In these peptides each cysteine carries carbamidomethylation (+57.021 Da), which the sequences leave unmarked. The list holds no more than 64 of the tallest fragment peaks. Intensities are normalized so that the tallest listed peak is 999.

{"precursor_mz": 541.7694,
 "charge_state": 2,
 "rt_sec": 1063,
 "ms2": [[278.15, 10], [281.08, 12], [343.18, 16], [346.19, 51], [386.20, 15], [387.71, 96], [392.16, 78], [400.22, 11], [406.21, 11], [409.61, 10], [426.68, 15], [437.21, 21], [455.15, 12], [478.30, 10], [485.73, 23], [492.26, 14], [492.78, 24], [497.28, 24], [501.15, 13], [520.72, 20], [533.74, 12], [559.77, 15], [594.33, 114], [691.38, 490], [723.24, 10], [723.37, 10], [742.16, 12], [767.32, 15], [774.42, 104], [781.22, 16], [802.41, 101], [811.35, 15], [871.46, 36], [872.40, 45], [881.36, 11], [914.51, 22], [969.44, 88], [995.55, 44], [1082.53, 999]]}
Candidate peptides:
* LPT[+79.9663]PPPQPR (99%)
Mods: phosphorylation on T3
Chemical formula: C46H76N13O15P
Calculated monoisotopic mass: 1081.5321 Da
Mass error: -7.3 ppm
Explained intensity: 82%
Fragment ions: 400.22 is y(3), 497.28 is y(4), 594.33 is y(5), 691.38 is y(6), 346.19 is y(6)^2+, 872.40 is y(7), 969.44 is y(8), 392.16 is b(3), 811.35 is b(7), 774.42 is y(7)-H3PO4, 387.71 is y(7)-H3PO4^2+, 871.46 is y(8)-H3PO4, 492.78 is p-H3PO4^2+, 1082.53 is p

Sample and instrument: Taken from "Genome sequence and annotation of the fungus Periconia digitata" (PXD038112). Taxonomy: Periconia digitata. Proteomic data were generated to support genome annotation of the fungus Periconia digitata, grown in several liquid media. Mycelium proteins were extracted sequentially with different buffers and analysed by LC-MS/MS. Mycelium ground in liquid nitrogen, sequential Tris/NaCl/urea/guanidine extraction, reduction, alkylation, trypsin digestion, C18 cleanup; nanoUHPLC timsTOF Pro PASEF DDA, Aurora C18 column, 57 min gradient. Recorded for this sample: strain: Y3 (CNCM I-4278); material: mycelium. Enzyme used for proteolysis: trypsin. Spectrometer: timsTOF Pro.